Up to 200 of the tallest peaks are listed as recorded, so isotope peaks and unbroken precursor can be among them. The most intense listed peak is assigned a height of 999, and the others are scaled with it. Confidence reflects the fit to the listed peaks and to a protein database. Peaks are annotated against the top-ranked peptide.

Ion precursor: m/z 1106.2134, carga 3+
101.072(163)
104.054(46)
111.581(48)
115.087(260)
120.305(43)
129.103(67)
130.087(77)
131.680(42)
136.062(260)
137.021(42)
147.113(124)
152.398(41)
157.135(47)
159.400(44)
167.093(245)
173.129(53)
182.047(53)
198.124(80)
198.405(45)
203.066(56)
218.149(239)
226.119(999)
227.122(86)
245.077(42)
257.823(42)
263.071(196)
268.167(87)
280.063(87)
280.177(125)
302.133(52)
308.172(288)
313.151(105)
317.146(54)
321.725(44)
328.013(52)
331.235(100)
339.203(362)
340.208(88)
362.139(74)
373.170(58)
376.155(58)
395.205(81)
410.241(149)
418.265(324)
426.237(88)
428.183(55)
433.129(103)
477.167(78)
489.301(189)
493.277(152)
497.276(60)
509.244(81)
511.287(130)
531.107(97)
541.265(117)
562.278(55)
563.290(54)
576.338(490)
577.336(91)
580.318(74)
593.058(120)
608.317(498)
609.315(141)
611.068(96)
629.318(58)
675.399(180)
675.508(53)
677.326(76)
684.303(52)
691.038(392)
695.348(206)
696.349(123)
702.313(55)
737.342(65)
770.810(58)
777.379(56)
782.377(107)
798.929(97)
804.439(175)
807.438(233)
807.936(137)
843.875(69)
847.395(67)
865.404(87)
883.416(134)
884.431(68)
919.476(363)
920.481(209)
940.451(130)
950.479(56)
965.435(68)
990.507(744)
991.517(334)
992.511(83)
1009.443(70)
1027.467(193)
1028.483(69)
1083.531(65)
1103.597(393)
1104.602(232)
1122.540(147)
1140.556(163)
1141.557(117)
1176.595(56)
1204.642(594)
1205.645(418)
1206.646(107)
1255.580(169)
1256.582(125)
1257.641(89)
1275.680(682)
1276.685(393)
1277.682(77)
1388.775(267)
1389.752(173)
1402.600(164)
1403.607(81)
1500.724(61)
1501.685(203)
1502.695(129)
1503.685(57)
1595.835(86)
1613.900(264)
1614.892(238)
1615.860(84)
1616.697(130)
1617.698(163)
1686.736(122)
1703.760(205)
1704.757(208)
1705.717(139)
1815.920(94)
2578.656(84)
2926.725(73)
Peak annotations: 101.07 [Imm-Q] | 104.05 [Imm-M] | 129.10 [y1-H2O] | 130.09 [y1-NH3] | 147.11 [y1] | 167.09 [a1] | 198.12 [int(PQ-CO)] | 203.07 [int(DS)] | 218.15 [y2] | 226.12 [int(PQ)] | 227.12 [int(PQ) M+1] | 245.08 [int(DE)] | 263.07 [int(DM(ox))] | 280.18 [a2] | 302.13 [int(VDS)] | 308.17 [b2] | 313.15 [int(SPQ)] | 331.24 [y3] | 339.20 [int(PQL)] | 340.21 [int(PQL) M+1] | 362.14 [int(DM(ox)V)] | 373.17 [int(GSID)] | 376.16 [int(IDM(ox))] | 395.21 [b3] | 410.24 [int(PQLA)] | 418.27 [y4] | 426.24 [int(SPQL)] | 477.17 [int(DM(ox)VD)] | 489.30 [y5] | 509.24 [b4] | 511.29 [int(PQLAT)] | 562.28 [b11-NH3²⁺] | 576.34 [y6] | 577.34 [y6 M+1] | 580.32 [a5] | 608.32 [b5] | 609.32 [b5 M+1] | 675.40 [y7] | 677.33 [b6-H2O] | 695.35 [b6] | 696.35 [b6 M+1] | 782.38 [b7] | 798.93 [y16-NH3²⁺] | 804.44 [y8] | 807.44 [y16²⁺] | 807.94 [y16²⁺ M+1] | 843.88 [b16-NH3²⁺] | 865.40 [b8-H2O] | 883.42 [b8] | 919.48 [y9] | 920.48 [y9 M+1] | 940.45 [b9] | 990.51 [y10] | 991.52 [y10 M+1] | 1027.47 [b10] | 1103.60 [y11] | 1104.60 [y11 M+1] | 1122.54 [b11-H2O] | 1140.56 [b11] | 1141.56 [b11 M+1] | 1204.64 [y12] | 1205.65 [y12 M+1] | 1206.65 [y12 M+2] | 1255.58 [b12] | 1256.58 [b12 M+1] | 1257.64 [y13-H2O] | 1275.68 [y13] | 1276.69 [y13 M+1] | 1277.68 [y13 M+2] | 1388.78 [y14] | 1402.60 [b13] | 1403.61 [b13 M+1] | 1501.69 [b14] | 1502.70 [b14 M+1] | 1595.84 [y16-H2O] | 1613.90 [y16] | 1614.89 [y16 M+1] | 1616.70 [b15] | 1617.70 [b15 M+1] | 1686.74 [b16-NH3] | 1703.76 [b16] | 1704.76 [b16 M+1] | 1815.92 [y18]
Leading candidate: H(cam)LSNVSSTGSIDM(ox)VDSPQLATLADEVSASLAK
ID confidence: likely, 70%
Observed mass: 3315.618 Da

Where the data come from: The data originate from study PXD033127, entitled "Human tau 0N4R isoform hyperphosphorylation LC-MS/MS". This one is from Homo sapiens. Conditions of this sample: material: recombinant tau 0N4R protein; genotype: wild type tau; treatment: PKA then GSK-3beta phosphorylation. For digestion, trypsin was used. These spectra were measured on Q Exactive.